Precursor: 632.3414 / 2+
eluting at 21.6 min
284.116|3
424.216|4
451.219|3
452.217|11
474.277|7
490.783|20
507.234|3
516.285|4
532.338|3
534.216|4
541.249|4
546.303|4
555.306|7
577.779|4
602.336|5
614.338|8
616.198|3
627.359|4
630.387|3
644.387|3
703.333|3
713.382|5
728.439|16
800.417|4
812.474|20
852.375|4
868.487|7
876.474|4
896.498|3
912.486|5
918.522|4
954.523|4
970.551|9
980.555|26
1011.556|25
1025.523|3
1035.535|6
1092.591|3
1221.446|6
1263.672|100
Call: GPEPAPLHIVPH - near certain, 99%
Modified residues: none; Elemental formula: C59H90N16O15; Monoisotopic mass: 1262.6772 Da; Matched intensity: 62%; Cleavages seen: 6 of 11; Taxon: Periconia digitata; Observed mass: 1262.668 Da; Termini: one end was not made by the enzyme; Order taken from the database: G1-P2, P4-A5, P6-L7, H8-I9, P11-H12
Peak annotations: p+ (1263.67) | y9+ (980.56) | b10+ (1011.56) | y7+ (812.47) | y9++ (490.78) | b5+ (452.22) | y10++ (555.31) | b9+ (912.49) | y5+ (602.34) | a5+ (424.22) | y10-H2O++ (546.30)

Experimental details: Species sampled: Periconia digitata. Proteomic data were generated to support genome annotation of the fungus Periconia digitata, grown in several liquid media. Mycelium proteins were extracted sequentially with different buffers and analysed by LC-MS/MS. Conditions of this sample: strain: Y3 (CNCM I-4278); material: mycelium. Digestion protease: trypsin. Analysis was carried out on timsTOF Pro.